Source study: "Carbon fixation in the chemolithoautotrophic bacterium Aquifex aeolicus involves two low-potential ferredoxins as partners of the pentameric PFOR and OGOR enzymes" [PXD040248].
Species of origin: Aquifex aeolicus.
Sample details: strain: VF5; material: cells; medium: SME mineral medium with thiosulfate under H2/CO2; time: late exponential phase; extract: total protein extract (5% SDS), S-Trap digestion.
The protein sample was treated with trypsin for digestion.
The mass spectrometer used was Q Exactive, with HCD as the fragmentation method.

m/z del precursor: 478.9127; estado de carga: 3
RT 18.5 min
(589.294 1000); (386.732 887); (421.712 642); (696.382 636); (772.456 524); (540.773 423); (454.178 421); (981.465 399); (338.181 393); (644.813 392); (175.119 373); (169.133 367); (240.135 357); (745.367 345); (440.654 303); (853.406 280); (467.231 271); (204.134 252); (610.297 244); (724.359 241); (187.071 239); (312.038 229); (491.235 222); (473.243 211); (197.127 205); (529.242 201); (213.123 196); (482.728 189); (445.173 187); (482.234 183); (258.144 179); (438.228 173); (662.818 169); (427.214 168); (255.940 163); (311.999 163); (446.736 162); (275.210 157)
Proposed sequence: KEPVQEKEEYR (prob. 99%)
Formula: C62H99N17O22; Share of listed intensity explained: 47%; Bond coverage: 8 of 10; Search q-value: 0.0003; From protein: Type II/III secretion system secretin-like domain-containing protein (aq_585, O66850); Species: Aquifex aeolicus
Ion assignments:
ion	m/z
y9++	589.29
y8++	540.77
y7+	981.47
y2+	338.18
y10-H2O++	644.81
y1+	175.12
int(PV-CO)	169.13
b2-H2O+	240.14
y6+	853.41
y3+	467.23
y5+	724.36
y7++	491.24
p-NH3+++	473.24
int(PV)	197.13
y7-NH3++	482.73
y7-H2O++	482.23
b2+	258.14